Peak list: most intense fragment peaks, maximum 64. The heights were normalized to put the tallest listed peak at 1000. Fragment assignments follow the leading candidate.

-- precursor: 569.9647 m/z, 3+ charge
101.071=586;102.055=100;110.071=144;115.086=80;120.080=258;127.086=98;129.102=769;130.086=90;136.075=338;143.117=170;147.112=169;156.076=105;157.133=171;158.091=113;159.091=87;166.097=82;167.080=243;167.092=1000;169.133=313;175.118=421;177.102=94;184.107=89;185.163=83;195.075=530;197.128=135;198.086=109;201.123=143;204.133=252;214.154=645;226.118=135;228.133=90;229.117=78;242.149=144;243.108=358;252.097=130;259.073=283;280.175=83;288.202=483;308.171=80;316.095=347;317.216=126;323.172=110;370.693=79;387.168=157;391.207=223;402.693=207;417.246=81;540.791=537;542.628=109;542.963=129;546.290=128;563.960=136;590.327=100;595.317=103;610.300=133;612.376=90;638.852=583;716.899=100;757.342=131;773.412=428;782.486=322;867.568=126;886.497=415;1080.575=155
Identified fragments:
| m/z | ion |
|---|---|
| 175.118 | y1 |
| 288.202 | y2 |
| 417.246 | y3 |
| 546.290 | y4 |
| 773.412 | y6 |
| 886.497 | y7 |
| 1080.575 | y8 |
| 540.791 | y8(2+) |
| 590.327 | y9(2+) |
| 638.852 | y10(2+) |
| 716.899 | y12(2+) |
| 158.091 | y1-NH3 |
| 259.073 | b2-NH3 |
| 316.095 | b3-NH3 |
| 610.300 | b6-H2O |
| 402.693 | b7-H2O(2+) |
| 101.071 | a1 |
| 563.960 | precursor-H2O(3+) |
| 391.207 | int PVH[+57.0215] |
| 102.055 | Imm-E |
| 110.071 | Imm-H |
First choice: QM[+15.9949]GVPVH[+57.0215]INIEEIR, highly likely, 90%
Molecular formula: C73H122N22O23S | Calculated mass: 1706.8774 Da | Precursor error: -3.0 ppm | Matched intensity: 40% | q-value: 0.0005 | Neutral mass: 1706.872 Da | Residues whose order the peaks leave open: Q1-M2, G3-V4, N9-I10

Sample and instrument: Digest: trypsin. Fragmentation: HCD; instrument: Q Exactive HF.